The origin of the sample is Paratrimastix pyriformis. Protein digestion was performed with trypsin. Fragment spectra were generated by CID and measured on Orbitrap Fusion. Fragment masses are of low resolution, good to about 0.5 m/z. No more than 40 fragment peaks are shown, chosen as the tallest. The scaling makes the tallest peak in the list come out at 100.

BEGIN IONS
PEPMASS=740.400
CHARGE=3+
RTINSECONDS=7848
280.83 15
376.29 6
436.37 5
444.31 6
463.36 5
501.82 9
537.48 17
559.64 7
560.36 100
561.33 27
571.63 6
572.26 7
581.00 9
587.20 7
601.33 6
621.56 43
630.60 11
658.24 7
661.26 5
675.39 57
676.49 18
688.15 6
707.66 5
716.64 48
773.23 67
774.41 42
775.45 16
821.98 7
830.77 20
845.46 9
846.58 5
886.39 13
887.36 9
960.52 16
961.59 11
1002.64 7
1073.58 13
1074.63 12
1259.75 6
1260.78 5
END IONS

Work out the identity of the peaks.
y3++ (280.83), y1 (376.29), b6++ (436.37), b2 (444.31), y2 (463.36), b7++ (501.82), b8++ (537.48), y3 (560.36), y3 M+1 (561.33), b9++ (581.00), b10-H2O++ (621.56), b10++ (630.60), b4 (661.26), y4 (675.39), y4 M+1 (676.49), b11++ (688.15), b12++ (716.64), b13++ (773.23), b14++ (830.77), y6 (845.46), y6 M+1 (846.58), y7 (960.52), y7 M+1 (961.59), b7 (1002.64), b8 (1073.58), b10 (1259.75), b10 M+1 (1260.78)

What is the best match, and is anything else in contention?
[TMT6plex]-TLGC[Carbamidomethyl]LPMASVDGLDPSK[TMT6plex] - high

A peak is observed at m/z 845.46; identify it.
The ion y6 gives the peak at m/z 845.46; it corresponds to the last 6 residues (GLDPSK), charge 1+.

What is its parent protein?
T-complex protein 1 subunit delta (PAPYR_8727, A0ABQ8UA52), residues 319 to 335.

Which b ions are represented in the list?
b2, b4, b6, b7, b8, b9, b10, b11, b12, b13 and b14.